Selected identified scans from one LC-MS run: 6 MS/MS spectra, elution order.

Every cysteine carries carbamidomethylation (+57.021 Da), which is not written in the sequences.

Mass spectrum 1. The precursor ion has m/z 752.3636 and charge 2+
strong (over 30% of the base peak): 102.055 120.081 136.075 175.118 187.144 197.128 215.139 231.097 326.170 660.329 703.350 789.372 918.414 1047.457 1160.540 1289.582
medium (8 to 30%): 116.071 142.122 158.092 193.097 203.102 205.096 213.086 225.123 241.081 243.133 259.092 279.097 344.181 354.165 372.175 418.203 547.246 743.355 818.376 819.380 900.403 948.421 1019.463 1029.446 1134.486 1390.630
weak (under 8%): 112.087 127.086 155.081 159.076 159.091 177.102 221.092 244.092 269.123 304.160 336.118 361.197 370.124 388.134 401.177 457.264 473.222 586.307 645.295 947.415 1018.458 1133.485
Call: ITELEEELENER
How sure: confident
Chemical formula: C62H102N16O27
Error: +1.7 ppm
Marked peaks:
m/z 175.118: y1+ +R
m/z 304.160: y2+ +E
m/z 418.203: y3+ +N
m/z 547.246: y4+ +E
m/z 660.329: y5+ +L
m/z 789.372: y6+ +E
m/z 918.414: y7+ +E
m/z 1047.457: y8+ +E
m/z 1160.540: y9+ +L
m/z 1289.582: y10+ +E
m/z 645.295: y10++
m/z 1390.630: y11+ +T
m/z 215.139: b2+ +IT
m/z 344.181: b3+ +E
m/z 457.264: b4+ +L
m/z 586.307: b5+ +E
m/z 158.092: y1-NH3+
m/z 401.177: y3-NH3+
m/z 900.403: y7-H2O+
m/z 1029.446: y8-H2O+
m/z 197.128: b2-H2O+
m/z 326.170: b3-H2O+
m/z 187.144: a2+
m/z 743.355: p-H2O++
m/z 203.102: internal TE-CO
m/z 213.086: internal TE-H2O
m/z 225.123: internal EL-H2O
m/z 231.097: internal TE
m/z 241.081: internal EE-H2O
m/z 243.133: internal EL
m/z 244.092: internal EN
m/z 259.092: internal EE
m/z 354.165: internal ELE-H2O
m/z 370.124: internal EEE-H2O
m/z 372.175: internal ELE
m/z 388.134: internal EEE
m/z 473.222: internal TELE
m/z 102.055: E immonium
m/z 112.087: R-NH3 immonium
Likely co-fragmented peptide: FGYDAEDGPSTWR, 2+, precursor 750.82. Ions: b2+ 205.096, y2+ 361.197, y6+ 703.350, y7+ 818.376, y8+ 947.415, y9+ 1018.458, y10+ 1133.485

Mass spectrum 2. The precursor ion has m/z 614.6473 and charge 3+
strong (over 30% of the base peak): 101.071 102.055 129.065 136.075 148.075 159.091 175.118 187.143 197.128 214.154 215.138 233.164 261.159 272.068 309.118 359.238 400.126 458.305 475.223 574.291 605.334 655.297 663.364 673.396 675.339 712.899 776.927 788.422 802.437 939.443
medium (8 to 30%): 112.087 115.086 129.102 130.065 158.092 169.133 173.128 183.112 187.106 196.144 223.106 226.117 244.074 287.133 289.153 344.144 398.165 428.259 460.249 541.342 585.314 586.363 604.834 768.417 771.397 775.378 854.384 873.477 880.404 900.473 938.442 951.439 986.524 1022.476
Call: ECQVRPQAAESQVALR
How sure: confident
Chemical formula: C75H128N26O26S
Error: -0.7 ppm
From protein: BMA-TLN-1, isoform a (bma-tln-1, A0A0J9Y905)
Marked peaks:
m/z 175.118: y1+ +R
m/z 359.238: y3+ +AL
m/z 458.305: y4+ +V
m/z 586.363: y5+ +Q
m/z 673.396: y6+ +S
m/z 802.437: y7+ +E
m/z 873.477: y8+ +A
m/z 585.314: y11++ +PQA
m/z 663.364: y12++ +R
m/z 712.899: y13++ +V
m/z 776.927: y14++ +Q
m/z 158.092: y1-NH3+
m/z 768.417: y14-NH3++
m/z 272.068: b2-H2O+
m/z 400.126: b3-H2O+
m/z 655.297: b5-H2O+
m/z 880.404: b7-H2O+
m/z 951.439: b8-H2O+
m/z 1022.476: b9-H2O+
m/z 102.055: a1+
m/z 101.071: Q immonium
m/z 112.087: R-NH3 immonium

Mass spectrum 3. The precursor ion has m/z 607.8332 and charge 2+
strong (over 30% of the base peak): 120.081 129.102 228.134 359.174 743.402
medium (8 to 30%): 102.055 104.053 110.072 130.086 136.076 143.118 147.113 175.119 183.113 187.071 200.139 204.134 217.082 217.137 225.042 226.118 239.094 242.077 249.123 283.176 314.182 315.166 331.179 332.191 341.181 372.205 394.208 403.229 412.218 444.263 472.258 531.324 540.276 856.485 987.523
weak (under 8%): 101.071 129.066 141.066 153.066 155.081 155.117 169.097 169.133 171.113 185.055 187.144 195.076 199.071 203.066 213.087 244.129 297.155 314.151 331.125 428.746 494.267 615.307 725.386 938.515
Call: GGIMIPDKAQGK
How sure: confident
Chemical formula: C52H91N15O16S
Error: +2.4 ppm
From protein: 10 kDa heat shock protein, mitochondrial (Bm13879, A0A1I9GCQ5)
Marked peaks:
m/z 147.113: y1+ +K
m/z 204.134: y2+ +G
m/z 332.191: y3+ +Q
m/z 403.229: y4+ +A
m/z 531.324: y5+ +K
m/z 743.402: y7+ +PD
m/z 372.205: y7++
m/z 856.485: y8+ +I
m/z 428.746: y8++
m/z 987.523: y9+ +M
m/z 494.267: y9++
m/z 228.134: b3+ +GGI
m/z 359.174: b4+ +M
m/z 472.258: b5+ +I
m/z 129.102: y1-H2O+
m/z 130.086: y1-NH3+
m/z 314.182: y3-H2O+
m/z 315.166: y3-NH3+
m/z 725.386: y7-H2O+
m/z 200.139: a3+
m/z 331.179: a4+
m/z 444.263: a5+
m/z 143.118: internal GI-CO
m/z 171.113: internal GI
m/z 213.087: internal PD
m/z 244.129: internal DK
m/z 341.181: internal PDK
m/z 412.218: internal PDKA
m/z 540.276: internal PDKAQ
m/z 101.071: Q immonium
m/z 104.053: M immonium

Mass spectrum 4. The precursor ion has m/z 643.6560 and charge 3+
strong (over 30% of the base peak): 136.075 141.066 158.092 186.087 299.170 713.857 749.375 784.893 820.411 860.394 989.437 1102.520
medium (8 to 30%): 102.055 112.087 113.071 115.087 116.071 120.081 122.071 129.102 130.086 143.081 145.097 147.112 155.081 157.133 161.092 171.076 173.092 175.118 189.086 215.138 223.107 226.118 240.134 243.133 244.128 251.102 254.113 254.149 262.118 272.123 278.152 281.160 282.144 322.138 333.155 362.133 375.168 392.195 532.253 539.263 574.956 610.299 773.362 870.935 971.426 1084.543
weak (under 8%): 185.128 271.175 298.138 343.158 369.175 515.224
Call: TSTAAAGERPAEAALPMER
How sure: probable
Chemical formula: C79H133N25O29S
Error: +2.1 ppm
Marked peaks:
m/z 175.118: y1+ +R
m/z 532.253: y4+ +PME
m/z 1084.543: y10+
m/z 713.857: y13++ +GER
m/z 749.375: y14++ +A
m/z 784.893: y15++ +A
m/z 820.411: y16++ +A
m/z 870.935: y17++ +T
m/z 189.086: b2+ +TS
m/z 158.092: y1-NH3+
m/z 515.224: y4-NH3+
m/z 171.076: b2-H2O+
m/z 272.123: b3-H2O+
m/z 343.158: b4-H2O+
m/z 161.092: a2+
m/z 226.118: internal TAA-H2O
m/z 244.128: internal TAA
m/z 298.138: internal PAE
m/z 369.175: internal PAEA
m/z 102.055: E immonium
m/z 112.087: R-NH3 immonium
Likely co-fragmented peptide: NALESYAFNMK, 2+, precursor 644.31. Ions: y1+ 147.112, b2+ 186.087, y2+ 278.152, b3+ 299.170, y3+ 392.195, y4+ 539.263, y5+ 610.299, y6+ 773.362, y7+ 860.394, y8+ 989.437, y9+ 1102.520

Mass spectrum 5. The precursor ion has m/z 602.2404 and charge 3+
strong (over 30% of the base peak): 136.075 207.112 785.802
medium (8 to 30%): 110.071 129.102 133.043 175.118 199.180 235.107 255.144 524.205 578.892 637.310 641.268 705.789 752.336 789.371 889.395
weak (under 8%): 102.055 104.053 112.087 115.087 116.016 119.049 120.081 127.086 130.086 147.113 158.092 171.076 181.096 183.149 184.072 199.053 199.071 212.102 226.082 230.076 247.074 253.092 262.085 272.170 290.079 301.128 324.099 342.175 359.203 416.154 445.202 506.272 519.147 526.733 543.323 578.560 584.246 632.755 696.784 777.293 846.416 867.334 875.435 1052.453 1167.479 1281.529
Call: AYCENDYHDMFSPR
How sure: confident
Chemical formula: C77H105N21O26S2
Error: +0.7 ppm
From protein: BMA-PXL-1, isoform d (Bma-pxl-1, A0A0K0J619)
Marked peaks:
m/z 175.118: y1+ +R
m/z 272.170: y2+ +P
m/z 359.203: y3+ +S
m/z 506.272: y4+ +F
m/z 637.310: y5+ +M
m/z 752.336: y6+ +D
m/z 889.395: y7+ +H
m/z 445.202: y7++
m/z 1052.453: y8+ +Y
m/z 526.733: y8++
m/z 1167.479: y9+ +D
m/z 584.246: y9++
m/z 1281.529: y10+ +N
m/z 641.268: y10++
m/z 705.789: y11++ +E
m/z 785.802: y12++ +C
m/z 524.205: y12+++
m/z 867.334: y13++ +Y
m/z 578.560: y13+++
m/z 235.107: b2+ +AY
m/z 158.092: y1-NH3+
m/z 255.144: y2-NH3+
m/z 342.175: y3-NH3+
m/z 632.755: y10-NH3++
m/z 696.784: y11-H2O++
m/z 777.293: y12-NH3++
m/z 207.112: a2+
m/z 230.076: internal ND
m/z 247.074: internal DM
m/z 253.092: internal HD
m/z 262.085: internal CE-CO
m/z 290.079: internal CE
m/z 301.128: internal YH
m/z 324.099: internal YC
m/z 416.154: internal DYH
m/z 519.147: internal CEND
m/z 102.055: E immonium
m/z 104.053: M immonium
m/z 110.071: H immonium
m/z 112.087: R-NH3 immonium
m/z 120.081: F immonium
m/z 133.043: C(cam) immonium
m/z 136.075: Y immonium
m/z 578.892: y13+++ M+1

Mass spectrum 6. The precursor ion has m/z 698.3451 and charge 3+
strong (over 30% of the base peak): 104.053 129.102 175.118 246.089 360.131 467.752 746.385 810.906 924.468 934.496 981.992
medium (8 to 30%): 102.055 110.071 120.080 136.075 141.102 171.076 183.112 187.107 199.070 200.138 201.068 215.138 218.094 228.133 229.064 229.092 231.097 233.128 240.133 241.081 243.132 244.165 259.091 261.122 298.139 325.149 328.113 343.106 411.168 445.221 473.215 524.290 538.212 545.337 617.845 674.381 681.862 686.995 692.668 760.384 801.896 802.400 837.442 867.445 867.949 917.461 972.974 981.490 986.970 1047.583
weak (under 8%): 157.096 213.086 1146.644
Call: MNNIEEESVLPYEKLER
How sure: confident
Chemical formula: C90H145N23O32S
Error: -0.6 ppm
From protein: Aconitate hydratase, mitochondrial (bma-aco-2.5, A0A0J9Y9D6)
Marked peaks:
m/z 175.118: y1+ +R
m/z 545.337: y4+ +KLE
m/z 674.381: y5+ +E
m/z 837.442: y6+ +Y
m/z 934.496: y7+ +P
m/z 467.752: y7++
m/z 1047.583: y8+ +L
m/z 524.290: y8++
m/z 1146.644: y9+ +V
m/z 681.862: y11++ +ES
m/z 746.385: y12++ +E
m/z 810.906: y13++ +E
m/z 867.445: y14++ +I
m/z 924.468: y15++ +N
m/z 981.490: y16++ +N
m/z 246.089: b2+ +MN
m/z 360.131: b3+ +N
m/z 473.215: b4+ +I
m/z 917.461: y7-NH3+
m/z 801.896: y13-H2O++
m/z 802.400: y13-NH3++
m/z 972.974: y16-NH3++
m/z 229.064: b2-NH3+
m/z 343.106: b3-NH3+
m/z 218.094: a2+
m/z 445.221: a4+
m/z 692.668: p-NH3+++
m/z 187.107: internal SV
m/z 200.138: internal NI-CO
m/z 215.138: internal IE-CO
m/z 228.133: internal NI
m/z 229.092: internal NN
m/z 231.097: internal EE-CO
m/z 233.128: internal PY-CO
m/z 241.081: internal EE-H2O
m/z 243.132: internal IE
m/z 259.091: internal EE
m/z 261.122: internal PY
m/z 760.384: internal PYEKLE
m/z 102.055: E immonium
m/z 104.053: M immonium
m/z 136.075: Y immonium
m/z 867.949: y14++ M+1
m/z 981.992: y16++ M+1

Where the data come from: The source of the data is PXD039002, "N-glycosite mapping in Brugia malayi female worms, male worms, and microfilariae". The sample is from Brugia malayi. Sample conditions: material: whole worms; time: adult male; treatment: PNGase F deglycosylation in 18O water; extract: total tryptic peptides (no enrichment). The digesting enzyme was trypsin. The measurements were made on Q Exactive.